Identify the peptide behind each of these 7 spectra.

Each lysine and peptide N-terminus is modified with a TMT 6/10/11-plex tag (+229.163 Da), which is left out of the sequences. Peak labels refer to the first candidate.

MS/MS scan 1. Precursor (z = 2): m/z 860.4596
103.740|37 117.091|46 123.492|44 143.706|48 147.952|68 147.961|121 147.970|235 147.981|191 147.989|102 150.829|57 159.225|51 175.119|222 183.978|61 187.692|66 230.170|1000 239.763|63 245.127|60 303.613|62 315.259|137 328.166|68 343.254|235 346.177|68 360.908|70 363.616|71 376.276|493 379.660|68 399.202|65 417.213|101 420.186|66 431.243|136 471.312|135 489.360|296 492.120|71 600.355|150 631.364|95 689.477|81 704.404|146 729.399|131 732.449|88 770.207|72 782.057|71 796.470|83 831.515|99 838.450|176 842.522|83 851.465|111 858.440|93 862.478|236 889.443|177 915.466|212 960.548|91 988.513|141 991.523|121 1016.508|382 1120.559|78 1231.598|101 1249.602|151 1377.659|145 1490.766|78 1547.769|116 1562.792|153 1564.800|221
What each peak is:
175.119	y1
230.170	tag ion
315.259	a1
328.166	internal TPF-H2O
343.254	b1
346.177	internal TPF
417.213	internal PFTA
471.312	b2
600.355	b3
704.404	y6
729.399	b4
858.440	b5
862.478	y8
915.466	b6
988.513	a7
991.523	y9
1016.508	b7
1120.559	y10
1231.598	y11-H2O
1249.602	y11
1377.659	y12
Proposed sequence: LQEEEGTPFTAIR (prob. 99%)
Chemical formula: C73[13C]4H123N18[15N]O25
Calculated monoisotopic mass: 1718.9042 Da
Precursor neutral mass: 1718.905 Da

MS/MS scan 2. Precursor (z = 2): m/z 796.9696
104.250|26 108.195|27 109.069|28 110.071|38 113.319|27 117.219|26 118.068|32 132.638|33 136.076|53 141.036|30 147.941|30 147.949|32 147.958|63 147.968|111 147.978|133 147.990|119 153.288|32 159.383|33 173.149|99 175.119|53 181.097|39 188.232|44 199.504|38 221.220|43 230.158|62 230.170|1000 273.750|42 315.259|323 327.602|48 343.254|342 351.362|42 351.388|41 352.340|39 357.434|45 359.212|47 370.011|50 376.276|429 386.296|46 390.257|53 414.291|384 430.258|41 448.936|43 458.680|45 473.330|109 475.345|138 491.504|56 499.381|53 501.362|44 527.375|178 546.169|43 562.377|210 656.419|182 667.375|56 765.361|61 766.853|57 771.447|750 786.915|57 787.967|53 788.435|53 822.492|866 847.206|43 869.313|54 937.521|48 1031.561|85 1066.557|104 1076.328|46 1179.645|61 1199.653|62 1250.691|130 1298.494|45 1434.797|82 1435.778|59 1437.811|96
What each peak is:
136.076	Y immonium
230.170	tag ion
315.259	a1
343.254	b1
376.276	y1
386.296	a2
414.291	b2
475.345	y2
499.381	a3
527.375	b3
562.377	y3
656.419	b4
771.447	b5
787.967	precursor-H2O^2+
822.492	y5
937.521	y6
1031.561	b7
1066.557	y7
1179.645	y8
1199.653	b9-H2O
1250.691	y9
Proposed sequence: IAIEDPYSVK (prob. 99%)
Chemical formula: C68[13C]8H123N13[15N]2O21
Calculated monoisotopic mass: 1591.9227 Da
Precursor neutral mass: 1591.925 Da

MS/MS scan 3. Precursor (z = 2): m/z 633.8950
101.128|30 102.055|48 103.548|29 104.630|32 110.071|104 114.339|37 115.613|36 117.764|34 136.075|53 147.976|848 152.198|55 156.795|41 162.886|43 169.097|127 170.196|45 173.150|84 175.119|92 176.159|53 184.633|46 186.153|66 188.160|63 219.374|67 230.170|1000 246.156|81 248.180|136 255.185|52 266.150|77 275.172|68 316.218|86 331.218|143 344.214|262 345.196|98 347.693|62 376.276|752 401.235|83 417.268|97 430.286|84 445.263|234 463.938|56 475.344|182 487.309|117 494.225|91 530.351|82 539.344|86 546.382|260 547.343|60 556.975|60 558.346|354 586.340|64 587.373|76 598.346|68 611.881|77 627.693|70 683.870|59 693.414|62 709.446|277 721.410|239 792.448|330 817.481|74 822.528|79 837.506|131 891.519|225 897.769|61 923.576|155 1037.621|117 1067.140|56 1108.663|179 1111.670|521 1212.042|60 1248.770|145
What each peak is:
136.075	Y immonium
230.170	tag ion
316.218	a1
344.214	b1
376.276	y1
417.268	a2
445.263	b2
475.344	y2
530.351	a3
546.382	y3
558.346	b3
693.414	a4
709.446	y4
721.410	b4
792.448	b5
822.528	y5
891.519	b6
923.576	y6
Proposed sequence: NTLYAVK (prob. 99%)
Chemical formula: C53[13C]8H101N11[15N]2O15
Calculated monoisotopic mass: 1265.7749 Da
Precursor neutral mass: 1265.775 Da

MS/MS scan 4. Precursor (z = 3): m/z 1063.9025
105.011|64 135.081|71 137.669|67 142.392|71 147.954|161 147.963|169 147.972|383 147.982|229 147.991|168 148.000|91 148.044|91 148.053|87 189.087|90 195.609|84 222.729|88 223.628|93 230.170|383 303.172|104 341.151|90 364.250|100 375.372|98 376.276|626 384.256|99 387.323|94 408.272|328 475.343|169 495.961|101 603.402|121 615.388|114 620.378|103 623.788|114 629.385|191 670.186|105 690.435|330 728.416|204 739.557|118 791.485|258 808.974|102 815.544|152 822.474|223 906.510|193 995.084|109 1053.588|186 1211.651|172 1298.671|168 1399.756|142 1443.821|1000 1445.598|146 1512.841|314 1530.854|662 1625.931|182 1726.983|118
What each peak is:
189.087	internal TS
230.170	tag ion
376.276	y1
408.272	b3^2+
475.343	y2
603.402	y3
620.378	b7-H2O^2+
629.385	b7^2+
690.435	y4
791.485	y5
815.544	b3
822.474	b11^2+
906.510	y6
1053.588	y7
1211.651	y9
1298.671	y10
1443.821	b9
1512.841	b10-H2O
1530.854	b10
1625.931	b11-H2O
1726.983	b12-CH4SO
Proposed sequence: LKDLNSQADSLM(ox)TSSAFDTSQVK (prob. 99%)
Chemical formula: C128[13C]12H232N31[15N]3O47S
Calculated monoisotopic mass: 3188.6843 Da
Precursor neutral mass: 3188.686 Da

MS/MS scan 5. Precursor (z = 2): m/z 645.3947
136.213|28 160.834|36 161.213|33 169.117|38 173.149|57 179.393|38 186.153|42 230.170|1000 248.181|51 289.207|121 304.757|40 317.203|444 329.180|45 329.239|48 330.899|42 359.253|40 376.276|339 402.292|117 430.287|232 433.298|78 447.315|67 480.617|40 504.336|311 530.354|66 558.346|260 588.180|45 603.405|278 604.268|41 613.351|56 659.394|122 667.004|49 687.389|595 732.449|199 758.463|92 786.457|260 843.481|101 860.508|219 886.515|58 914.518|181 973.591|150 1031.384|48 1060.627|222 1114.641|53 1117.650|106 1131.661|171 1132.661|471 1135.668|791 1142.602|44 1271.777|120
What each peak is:
230.170	tag ion
289.207	a1
317.203	b1
359.253	y1-NH3
376.276	y1
402.292	a2
430.287	b2
504.336	y2
530.354	a3
558.346	b3
603.405	y3
659.394	a4
687.389	b4
732.449	y4
758.463	a5
786.457	b5
843.481	y5-NH3
860.508	y5
914.518	b6
973.591	y6
Proposed sequence: SIQEVQK (prob. 99%)
Chemical formula: C51[13C]8H102N12[15N]2O17
Calculated monoisotopic mass: 1288.7756 Da
Precursor neutral mass: 1288.775 Da

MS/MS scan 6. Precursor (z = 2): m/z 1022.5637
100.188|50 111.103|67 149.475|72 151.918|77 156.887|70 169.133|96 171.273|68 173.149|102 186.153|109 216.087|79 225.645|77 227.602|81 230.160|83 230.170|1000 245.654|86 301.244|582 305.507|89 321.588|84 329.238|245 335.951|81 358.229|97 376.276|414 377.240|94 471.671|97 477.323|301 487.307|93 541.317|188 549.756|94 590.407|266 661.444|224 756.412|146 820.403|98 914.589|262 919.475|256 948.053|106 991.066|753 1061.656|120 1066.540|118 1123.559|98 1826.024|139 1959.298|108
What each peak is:
230.170	tag ion
301.244	a1
329.238	b1
376.276	y1
477.323	y2
541.317	b3-CH4SO
590.407	y3
661.444	y4
756.412	b5-CH4SO
820.403	b5
914.589	y7
919.475	b6-CH4SO
1061.656	y8
1066.540	b7-CH4SO
1123.559	b8-CH4SO
Proposed sequence: VM(ox)ETNYFGPVALTK (prob. 99%)
Chemical formula: C88[13C]8H152N18[15N]2O26S
Calculated monoisotopic mass: 2043.1116 Da
Precursor neutral mass: 2043.113 Da

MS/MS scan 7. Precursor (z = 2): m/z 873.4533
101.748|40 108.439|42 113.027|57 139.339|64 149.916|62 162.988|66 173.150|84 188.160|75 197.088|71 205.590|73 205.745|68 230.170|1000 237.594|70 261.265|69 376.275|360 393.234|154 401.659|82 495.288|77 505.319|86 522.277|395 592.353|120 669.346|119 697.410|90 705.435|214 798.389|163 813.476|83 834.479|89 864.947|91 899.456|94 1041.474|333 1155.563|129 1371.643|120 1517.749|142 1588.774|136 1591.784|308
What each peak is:
230.170	tag ion
376.275	y1
393.234	b1
505.319	y2
522.277	b2
592.353	y3
669.346	b3
705.435	y4
798.389	b4
864.947	precursor-NH3^2+
1041.474	b6
Proposed sequence: YEFEQDLSEK (prob. 99%)
Chemical formula: C73[13C]8H122N14[15N]2O26
Calculated monoisotopic mass: 1744.8925 Da
Precursor neutral mass: 1744.892 Da

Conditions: The sample analysed here came from Canis lupus familiaris. Digestion was done with trypsin. Mass spectrometer: Orbitrap Fusion Lumos.